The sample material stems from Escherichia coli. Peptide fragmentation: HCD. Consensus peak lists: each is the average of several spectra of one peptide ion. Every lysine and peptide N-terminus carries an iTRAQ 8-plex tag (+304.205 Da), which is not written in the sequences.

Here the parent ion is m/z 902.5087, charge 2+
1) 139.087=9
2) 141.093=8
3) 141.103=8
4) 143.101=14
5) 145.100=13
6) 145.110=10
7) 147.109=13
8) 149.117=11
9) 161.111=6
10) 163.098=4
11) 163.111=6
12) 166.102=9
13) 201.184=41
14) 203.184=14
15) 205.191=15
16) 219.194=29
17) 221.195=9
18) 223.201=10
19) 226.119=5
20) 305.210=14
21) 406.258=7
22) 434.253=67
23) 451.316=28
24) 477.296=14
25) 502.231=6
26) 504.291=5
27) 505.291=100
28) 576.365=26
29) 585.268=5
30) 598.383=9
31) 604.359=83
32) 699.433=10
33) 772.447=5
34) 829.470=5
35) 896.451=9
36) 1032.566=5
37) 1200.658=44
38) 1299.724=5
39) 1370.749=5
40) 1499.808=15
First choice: EAVPAGFETFK - secure, 99%
Modified residues: only the fixed ones; Chemical formula: C70[13C]14H130N18[15N]2O23; Monoisotopic mass: 1803.0028 Da; Explained intensity: 63%; Protein match: Cytosol non-specific dipeptidase (pepD, P15288); Organism: Escherichia coli; Stretches of unproven order: P4-A5, F7-E8
What each peak is: 451.316 = y1 +K; 598.383 = y2 +F; 699.433 = y3 +T; 1032.566 = y6 +GFE; 1200.658 = y8 +PA; 1299.724 = y9 +V; 1370.749 = y10 +A; 434.253 = b1 +E; 505.291 = b2 +A; 604.359 = b3 +V; 772.447 = b5 +PA; 829.470 = b6 +G; 406.258 = a1; 477.296 = a2; 576.365 = a3; 226.119 = internal-PAG; 502.231 = internal-PAGFE; 305.210 = cleaved tag